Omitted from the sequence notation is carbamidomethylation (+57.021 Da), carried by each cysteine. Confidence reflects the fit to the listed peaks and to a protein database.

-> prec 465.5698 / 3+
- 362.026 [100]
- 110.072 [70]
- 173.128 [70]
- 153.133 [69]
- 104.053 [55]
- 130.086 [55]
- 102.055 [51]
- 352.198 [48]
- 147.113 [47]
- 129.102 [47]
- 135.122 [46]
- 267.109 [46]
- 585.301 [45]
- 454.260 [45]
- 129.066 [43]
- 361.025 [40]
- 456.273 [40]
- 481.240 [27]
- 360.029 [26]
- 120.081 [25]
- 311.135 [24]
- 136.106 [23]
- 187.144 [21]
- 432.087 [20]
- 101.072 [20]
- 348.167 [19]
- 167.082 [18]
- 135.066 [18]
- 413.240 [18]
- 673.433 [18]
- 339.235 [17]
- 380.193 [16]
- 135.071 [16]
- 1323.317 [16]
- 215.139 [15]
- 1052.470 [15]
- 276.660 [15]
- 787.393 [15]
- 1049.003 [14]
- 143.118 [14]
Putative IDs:
* TIHEVTEMDSVK(+6.02) - 0.99
Elemental formula: C52[13C]6H97N15O22S
Calculated mass: 1393.6855 Da
Error: +1.5 ppm
Matched intensity: 41%
Precursor neutral mass: 1393.688 Da
Residues the ladder does not order: T1-I2, V5-E7, S10-V11
Assigned peaks: y1 = 153.133, y3 = 339.235, y4 = 454.260, y5 = 585.301, b2 = 215.139, b3 = 352.198, b4 = 481.240, y1-H2O = 135.122, y1-NH3 = 136.106, a2 = 187.144, internal IHE = 380.193, imm(E) = 102.055, imm(M) = 104.053, imm(H) = 110.072

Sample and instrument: The sample was obtained from Mus musculus. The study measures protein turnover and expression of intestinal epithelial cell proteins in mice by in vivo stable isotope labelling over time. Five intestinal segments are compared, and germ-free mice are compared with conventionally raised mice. Enzyme: trypsin. The fragmentation method was HCD.